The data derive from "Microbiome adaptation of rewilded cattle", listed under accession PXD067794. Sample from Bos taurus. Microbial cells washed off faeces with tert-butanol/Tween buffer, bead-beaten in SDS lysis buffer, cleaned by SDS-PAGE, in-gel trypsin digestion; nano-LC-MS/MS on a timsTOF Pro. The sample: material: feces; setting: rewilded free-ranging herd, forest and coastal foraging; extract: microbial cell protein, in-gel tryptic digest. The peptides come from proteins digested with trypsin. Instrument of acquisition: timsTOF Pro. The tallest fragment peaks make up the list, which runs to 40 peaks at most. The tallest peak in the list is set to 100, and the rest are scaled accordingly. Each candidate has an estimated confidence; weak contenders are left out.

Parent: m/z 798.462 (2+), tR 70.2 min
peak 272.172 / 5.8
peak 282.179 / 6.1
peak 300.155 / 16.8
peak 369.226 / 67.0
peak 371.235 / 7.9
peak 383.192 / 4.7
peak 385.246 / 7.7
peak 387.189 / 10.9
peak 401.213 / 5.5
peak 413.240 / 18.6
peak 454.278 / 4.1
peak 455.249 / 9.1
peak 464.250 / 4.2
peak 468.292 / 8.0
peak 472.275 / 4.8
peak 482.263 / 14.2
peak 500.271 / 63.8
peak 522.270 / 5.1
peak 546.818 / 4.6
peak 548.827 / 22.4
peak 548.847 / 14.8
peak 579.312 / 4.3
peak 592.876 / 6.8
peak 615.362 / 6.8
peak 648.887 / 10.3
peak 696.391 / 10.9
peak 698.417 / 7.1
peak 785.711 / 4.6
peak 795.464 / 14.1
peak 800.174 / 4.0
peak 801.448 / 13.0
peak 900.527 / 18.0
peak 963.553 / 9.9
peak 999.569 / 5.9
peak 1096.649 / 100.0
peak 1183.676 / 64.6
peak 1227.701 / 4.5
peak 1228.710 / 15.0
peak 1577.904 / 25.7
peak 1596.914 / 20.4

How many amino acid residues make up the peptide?
Length: 15 residues.

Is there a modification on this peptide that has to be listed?
No, none to report.

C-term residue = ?
That is arginine (R).

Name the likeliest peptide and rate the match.
AEVLSPVVSVFVPPR
Reliability: secure
Lower-ranked matches: -

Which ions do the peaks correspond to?
272.172	y2
369.226	y3
468.292	y4
615.362	y5
801.448	y7
900.527	y8
1096.649	y10
548.827	y10(2+)
1183.676	y11
648.887	y12(2+)
698.417	y13(2+)
300.155	b3
413.240	b4
500.271	b5
696.391	b7
795.464	b8
1227.701	b12
482.263	b5-H2O
579.312	b6-H2O
963.553	b10-H2O
385.246	a4
472.275	a5

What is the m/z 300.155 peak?
Ion: b3. m/z: 300.155. Corresponds to the first 3 residues (AEV), charge 1+.